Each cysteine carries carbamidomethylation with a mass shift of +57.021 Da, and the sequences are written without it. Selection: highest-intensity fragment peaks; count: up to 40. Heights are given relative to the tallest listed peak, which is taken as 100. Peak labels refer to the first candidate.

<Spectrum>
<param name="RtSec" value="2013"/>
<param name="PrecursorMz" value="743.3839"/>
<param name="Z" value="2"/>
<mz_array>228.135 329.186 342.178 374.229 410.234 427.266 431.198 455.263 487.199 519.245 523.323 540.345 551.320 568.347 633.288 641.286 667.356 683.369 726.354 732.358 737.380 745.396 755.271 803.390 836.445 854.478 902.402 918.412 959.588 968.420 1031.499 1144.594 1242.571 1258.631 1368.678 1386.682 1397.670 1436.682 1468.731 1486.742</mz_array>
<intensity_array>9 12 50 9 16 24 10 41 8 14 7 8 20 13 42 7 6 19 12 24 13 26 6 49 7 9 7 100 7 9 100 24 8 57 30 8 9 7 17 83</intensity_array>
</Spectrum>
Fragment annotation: 519.245 y4; 633.288 y5; 732.358 y6; 803.390 y7; 918.412 y8; 1031.499 y9; 1144.594 y10; 1258.631 y11; 1386.682 y12; 228.135 b2; 342.178 b3; 455.263 b4; 568.347 b5; 683.369 b6; 1368.678 y12-H2O; 551.320 b5-NH3; 737.380 b7-NH3; 836.445 b8-NH3; 427.266 a4
Interpretation: VQNLLDAVNNEEK
Certainty: very strong
Competing matches: none
Mods: none
Calculated mass: 1484.7471 Da
Error: +4.1 ppm
Share of listed intensity explained: 70%
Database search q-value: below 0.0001
Measured neutral mass: 1484.753 Da

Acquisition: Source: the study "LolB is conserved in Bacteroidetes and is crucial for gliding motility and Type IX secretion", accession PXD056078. Organism: Flavobacterium johnsoniae. The digesting enzyme was trypsin. Mass spectrometer: timsTOF Pro.